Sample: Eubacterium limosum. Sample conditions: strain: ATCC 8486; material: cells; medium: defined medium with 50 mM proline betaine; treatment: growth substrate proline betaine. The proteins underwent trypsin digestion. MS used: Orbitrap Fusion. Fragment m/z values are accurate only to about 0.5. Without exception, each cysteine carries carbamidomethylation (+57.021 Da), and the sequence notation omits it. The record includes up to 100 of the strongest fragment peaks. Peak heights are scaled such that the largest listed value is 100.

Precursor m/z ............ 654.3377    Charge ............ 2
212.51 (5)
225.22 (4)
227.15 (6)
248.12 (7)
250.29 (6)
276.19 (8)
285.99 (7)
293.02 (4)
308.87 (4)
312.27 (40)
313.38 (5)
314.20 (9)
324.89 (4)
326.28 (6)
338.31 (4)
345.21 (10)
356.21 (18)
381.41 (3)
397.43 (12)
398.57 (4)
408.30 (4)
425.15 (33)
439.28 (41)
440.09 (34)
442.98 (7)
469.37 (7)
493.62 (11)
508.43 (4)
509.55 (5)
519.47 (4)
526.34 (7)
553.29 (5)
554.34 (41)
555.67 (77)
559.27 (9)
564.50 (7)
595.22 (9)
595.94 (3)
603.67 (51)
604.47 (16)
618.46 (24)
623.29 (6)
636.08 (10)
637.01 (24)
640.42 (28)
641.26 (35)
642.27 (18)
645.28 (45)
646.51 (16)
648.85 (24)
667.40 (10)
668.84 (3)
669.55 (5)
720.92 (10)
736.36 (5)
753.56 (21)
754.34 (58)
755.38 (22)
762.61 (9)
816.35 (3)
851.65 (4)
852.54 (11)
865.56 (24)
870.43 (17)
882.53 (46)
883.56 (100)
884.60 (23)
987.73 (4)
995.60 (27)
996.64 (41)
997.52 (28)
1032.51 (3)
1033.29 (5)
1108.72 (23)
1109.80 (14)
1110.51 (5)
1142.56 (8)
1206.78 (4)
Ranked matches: not identified
Neutral mass: 1306.661 Da